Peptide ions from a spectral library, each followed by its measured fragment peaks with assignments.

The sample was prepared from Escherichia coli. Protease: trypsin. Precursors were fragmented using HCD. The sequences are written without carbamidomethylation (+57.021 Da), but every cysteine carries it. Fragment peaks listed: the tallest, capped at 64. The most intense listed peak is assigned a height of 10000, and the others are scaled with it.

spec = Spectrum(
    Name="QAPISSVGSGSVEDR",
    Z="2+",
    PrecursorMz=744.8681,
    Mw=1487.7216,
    mz_values=[152.057, 154.098, 155.082, 169.097, 172.108, 175.119, 182.093, 183.149, 200.103, 201.123, 211.144, 226.831, 226.863, 240.134, 241.082, 275.208, 280.129, 290.146, 297.156, 298.177, 312.048, 324.120, 330.058, 342.129, 365.217, 367.199, 393.216, 410.026, 428.037, 466.264, 480.245, 491.232, 492.212, 508.003, 581.254, 581.743, 631.289, 636.312, 645.322, 652.286, 662.315, 695.361, 695.845, 696.844, 726.330, 727.369, 735.312, 735.864, 736.853, 749.341, 783.326, 806.366, 853.362, 879.386, 905.437, 963.448, 981.458, 983.443, 992.468, 1061.438, 1079.498, 1162.496, 1192.577, 1289.636],
    intensity_values=[1514, 1416, 1942, 804, 2177, 2378, 1951, 4702, 1302, 878, 1635, 1586, 1964, 876, 755, 592, 1278, 801, 779, 1412, 564, 703, 1541, 622, 1294, 627, 1050, 2092, 6353, 596, 812, 3586, 1146, 7930, 571, 876, 611, 671, 3872, 661, 1820, 829, 590, 765, 597, 591, 901, 3711, 612, 1203, 782, 8652, 648, 2771, 2810, 661, 10000, 1719, 3677, 1536, 8398, 1014, 1229, 6489],
    ann=["", "", "", "AP internal", "a2", "y1", "b2-H2O", "PI-CO internal", "b2", "IS internal", "PI internal", "", "", "", "", "", "b3-NH3", "y2", "b3", "PIS internal", "", "", "", "", "", "", "b4-NH3", "", "", "", "b5-NH3", "", "", "", "", "", "", "y13-H2O++", "y13++", "", "y6", "", "", "", "", "", "", "precursor-H2O++", "", "y7", "", "y8", "", "", "y9", "", "", "", "y10", "", "y11", "", "y12", "y13"]
)
Certainty: secure